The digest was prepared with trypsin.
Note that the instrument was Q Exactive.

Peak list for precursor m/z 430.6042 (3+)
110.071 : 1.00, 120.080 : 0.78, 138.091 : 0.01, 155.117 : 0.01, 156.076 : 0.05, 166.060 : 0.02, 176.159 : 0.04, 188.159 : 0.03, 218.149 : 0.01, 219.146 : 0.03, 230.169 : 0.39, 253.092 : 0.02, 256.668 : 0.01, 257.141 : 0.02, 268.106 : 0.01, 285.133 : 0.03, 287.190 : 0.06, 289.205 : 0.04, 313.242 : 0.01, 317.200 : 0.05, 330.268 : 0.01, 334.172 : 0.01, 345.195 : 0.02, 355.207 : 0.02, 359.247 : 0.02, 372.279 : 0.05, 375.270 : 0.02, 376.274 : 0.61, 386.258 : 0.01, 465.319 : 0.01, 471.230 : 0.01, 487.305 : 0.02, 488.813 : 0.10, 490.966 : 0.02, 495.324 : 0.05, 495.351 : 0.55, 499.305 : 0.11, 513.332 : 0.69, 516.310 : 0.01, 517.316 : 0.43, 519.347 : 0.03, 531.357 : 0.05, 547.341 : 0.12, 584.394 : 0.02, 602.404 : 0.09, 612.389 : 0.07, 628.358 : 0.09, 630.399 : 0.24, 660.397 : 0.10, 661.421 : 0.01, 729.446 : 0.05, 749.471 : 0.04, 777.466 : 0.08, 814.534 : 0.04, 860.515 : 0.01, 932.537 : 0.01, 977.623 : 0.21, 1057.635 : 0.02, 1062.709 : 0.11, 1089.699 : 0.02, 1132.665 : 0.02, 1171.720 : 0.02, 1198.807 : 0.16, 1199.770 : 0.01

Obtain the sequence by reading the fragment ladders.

For the precursor at m/z 430.6042 in charge state 3+, the neutral mass is 1288.791 Da.

Reading the y ions from the C-terminus, with water plus a proton (19.018) as the start:
y1 376.274: +357.256 = K(+229.16)
y2 513.332: +137.058 = H
y3 660.397: +147.065 = F
y5 860.515: +200.118 = tentatively L/I + S, or T + V, order unknown
How far from the last y ion to MH+? 429.28 = tentatively L/I + S, or T + V, after taking off the terminal +229.16, order unknown

b-ion series, N-terminus onward, starting at 1.007 (a proton):
b1 317.200: +316.193 = S with the terminal +229.16
b3 517.316: +200.116 = tentatively L/I + S, or T + V, order unknown
b4 630.399: +113.083 = L/I
b5 777.466: +147.067 = F
Remaining mass between the last b ion and MH+ - H2O: 494.32 = tentatively H + K(+229.16), order unknown

Given the precursor mass, the b ion at 317.200 and the y ion at 860.515 break bonds that are 113.09 apart: L/I
Given the precursor mass, the b ion at 517.316 and the y ion at 860.515 break bonds that are 87.03 apart: S

The peptide comes out as [TMT6plex]-SLSLFHK[TMT6plex], calculated mass 1288.791 Da. Note that the steps do not separate L from I.

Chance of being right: 0.99
Matched peaks:
| m/z | ion |
|---|---|
| 376.274 | y1 |
| 513.332 | y2 |
| 660.397 | y3 |
| 860.515 | y5 |
| 487.305 | y6 2+ |
| 317.200 | b1 |
| 517.316 | b3 |
| 630.399 | b4 |
| 777.466 | b5 |
| 359.247 | y1-NH3 |
| 495.324 | y2-H2O |
| 499.305 | b3-H2O |
| 612.389 | b4-H2O |
| 289.205 | a1 |
| 602.404 | a4 |
| 749.471 | a5 |
| 257.141 | internal FH-CO |
| 285.133 | internal FH |
| 110.071 | imm(H) |
| 120.080 | imm(F) |
| 230.169 | whole tag |